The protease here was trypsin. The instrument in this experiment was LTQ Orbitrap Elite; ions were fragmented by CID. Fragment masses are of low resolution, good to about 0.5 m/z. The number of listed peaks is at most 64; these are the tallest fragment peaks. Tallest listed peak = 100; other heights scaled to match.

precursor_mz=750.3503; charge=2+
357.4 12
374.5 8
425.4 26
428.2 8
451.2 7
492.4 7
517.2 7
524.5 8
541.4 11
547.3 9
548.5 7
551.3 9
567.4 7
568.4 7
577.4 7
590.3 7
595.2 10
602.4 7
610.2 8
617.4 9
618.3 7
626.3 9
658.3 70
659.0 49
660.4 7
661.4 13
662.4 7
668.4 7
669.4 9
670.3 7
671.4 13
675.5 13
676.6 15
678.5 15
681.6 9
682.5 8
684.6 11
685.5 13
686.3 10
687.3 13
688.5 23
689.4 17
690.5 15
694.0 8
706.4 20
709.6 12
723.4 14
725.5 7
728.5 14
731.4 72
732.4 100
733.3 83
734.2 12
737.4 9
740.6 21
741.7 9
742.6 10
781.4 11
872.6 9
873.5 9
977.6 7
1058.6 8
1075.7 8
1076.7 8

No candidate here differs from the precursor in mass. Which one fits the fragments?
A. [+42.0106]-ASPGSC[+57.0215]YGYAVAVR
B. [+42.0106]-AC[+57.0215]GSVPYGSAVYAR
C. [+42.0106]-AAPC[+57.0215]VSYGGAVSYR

C

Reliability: 99%
Identified fragments: 658.3 [y(12)^2], 425.4 [y(3)], 541.4 [b(5)], 595.2 [y(5)], 872.6 [y(8)], 1075.7 [b(11)], 610.2 [b(6)-18], 694.0 [y(13)^2], 524.5 [y(4)], 1058.6 [y(10)], 577.4 [y(5)-18]